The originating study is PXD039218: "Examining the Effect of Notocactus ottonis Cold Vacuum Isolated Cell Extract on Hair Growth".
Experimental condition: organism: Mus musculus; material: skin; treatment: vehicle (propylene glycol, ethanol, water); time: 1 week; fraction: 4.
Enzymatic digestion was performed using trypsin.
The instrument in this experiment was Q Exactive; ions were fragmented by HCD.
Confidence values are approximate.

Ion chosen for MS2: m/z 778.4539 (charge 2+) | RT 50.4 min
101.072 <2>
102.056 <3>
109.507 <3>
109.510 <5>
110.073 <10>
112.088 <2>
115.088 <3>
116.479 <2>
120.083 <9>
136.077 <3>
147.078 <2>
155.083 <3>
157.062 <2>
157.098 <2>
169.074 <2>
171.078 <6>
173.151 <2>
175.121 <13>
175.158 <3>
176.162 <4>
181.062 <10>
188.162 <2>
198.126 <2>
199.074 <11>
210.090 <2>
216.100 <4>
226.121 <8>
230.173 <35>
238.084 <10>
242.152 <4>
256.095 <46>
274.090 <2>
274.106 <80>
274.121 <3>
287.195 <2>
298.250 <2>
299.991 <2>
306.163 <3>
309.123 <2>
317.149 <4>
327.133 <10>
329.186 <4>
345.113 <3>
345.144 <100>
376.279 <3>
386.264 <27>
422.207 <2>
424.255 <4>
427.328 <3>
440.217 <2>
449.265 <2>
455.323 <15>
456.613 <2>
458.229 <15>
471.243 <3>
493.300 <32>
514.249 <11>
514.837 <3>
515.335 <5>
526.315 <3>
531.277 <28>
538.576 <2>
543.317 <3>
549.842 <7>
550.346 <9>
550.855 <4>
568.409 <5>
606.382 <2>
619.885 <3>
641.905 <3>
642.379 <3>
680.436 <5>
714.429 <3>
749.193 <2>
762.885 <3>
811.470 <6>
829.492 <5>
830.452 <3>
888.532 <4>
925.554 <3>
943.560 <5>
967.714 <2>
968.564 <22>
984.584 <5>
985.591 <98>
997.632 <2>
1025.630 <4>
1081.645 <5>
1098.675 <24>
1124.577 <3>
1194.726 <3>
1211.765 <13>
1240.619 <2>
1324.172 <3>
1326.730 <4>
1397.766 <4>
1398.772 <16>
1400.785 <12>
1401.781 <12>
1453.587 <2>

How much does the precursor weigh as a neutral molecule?
1554.893 Da, from (m/z − 1.00728) × 2.

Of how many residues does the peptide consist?
It contains 12 residues.

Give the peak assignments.
y1 at 175.121; y2 at 306.163; y4 at 531.277; y5 at 888.532; y6 at 985.591; y6^2 at 493.300; y7 at 1098.675; y7^2 at 549.842; y8 at 1211.765; y8^2 at 606.382; y9^2 at 641.905; b3 at 274.106; b4 at 345.144; b5 at 458.229; b8 at 1025.630; y4-17 at 514.249; y6-17 at 968.564; y7-17 at 1081.645; y8-17 at 1194.726; b2-18 at 199.074; b3-18 at 256.095; b4-18 at 327.133; b5-18 at 440.217; a1 at 102.056; a4 at 317.149; a8 at 997.632; internal PQ-28 at 198.126; internal SGA at 216.100; internal PQ at 226.121; internal GAL at 242.152; internal SGAL at 329.186; internal PK[TMT6plex]-28 at 427.328; internal PK[TMT6plex] at 455.323; internal LPK[TMT6plex] at 568.409; internal PK[TMT6plex]PQ at 680.436; internal K[TMT6plex]PQM at 714.429; imm. Q at 101.072; imm. R-17 at 112.088; cleaved tag at 230.173; y7^2 isotope at 550.346

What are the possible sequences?
[Acetyl]-SSGALLPK[TMT6plex]PQMR - 99%

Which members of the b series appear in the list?
b3, b4, b5 and b8.

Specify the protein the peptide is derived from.
Cytochrome c oxidase subunit 6C (Cox6c, Q9CPQ1, Mus musculus), residues 2 to 13.

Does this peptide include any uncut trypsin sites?
No, none.

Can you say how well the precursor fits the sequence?
The calculated m/z equals 778.4450; accordingly, the error equals +11.4 ppm.